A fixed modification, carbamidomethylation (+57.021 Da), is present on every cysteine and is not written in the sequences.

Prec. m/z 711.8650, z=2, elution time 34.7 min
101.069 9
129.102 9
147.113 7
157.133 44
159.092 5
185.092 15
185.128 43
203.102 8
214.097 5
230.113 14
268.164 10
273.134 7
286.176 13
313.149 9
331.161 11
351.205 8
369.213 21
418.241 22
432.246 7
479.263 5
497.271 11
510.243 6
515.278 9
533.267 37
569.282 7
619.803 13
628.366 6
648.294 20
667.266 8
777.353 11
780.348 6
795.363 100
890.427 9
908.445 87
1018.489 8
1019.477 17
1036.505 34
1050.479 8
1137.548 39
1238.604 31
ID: ALTTQIFDDRDK
How sure: 99%
Formula: C61H99N17O22
Calculated monoisotopic mass: 1421.7151 Da
Share of listed intensity explained: 91%
Source protein: Uncharacterized protein (SMACR_00141, A0A8S8ZJ23)
Residues: 271-282
Protein's organism: Sordaria macrospora
Precursor neutral mass: 1421.715 Da
Assignments: y1 147.113; y3 418.241; y4 533.267; y5 648.294; y6 795.363; y7 908.445; y8 1036.505; y9 1137.548; y9^2+ 569.282; y10 1238.604; y10^2+ 619.803; b2 185.128; b3 286.176; b5 515.278; b6 628.366; y1-18 129.102; y6-18 777.353; y8-18 1018.489; y8-17 1019.477; y8-17^2+ 510.243; b3-18 268.164; b4-18 369.213; b5-18 497.271; a2 157.133; int TT-18 185.092; int TT 203.102; int TQ 230.113; int TTQ-18 313.149; int TTQ 331.161; immonium Q 101.069

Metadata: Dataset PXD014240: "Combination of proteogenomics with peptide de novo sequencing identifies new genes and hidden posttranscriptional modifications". This one is from Sordaria macrospora. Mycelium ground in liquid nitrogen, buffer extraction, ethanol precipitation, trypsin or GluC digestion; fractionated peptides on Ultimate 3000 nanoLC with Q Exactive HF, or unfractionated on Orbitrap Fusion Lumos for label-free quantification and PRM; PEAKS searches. The enzyme used for digestion was trypsin.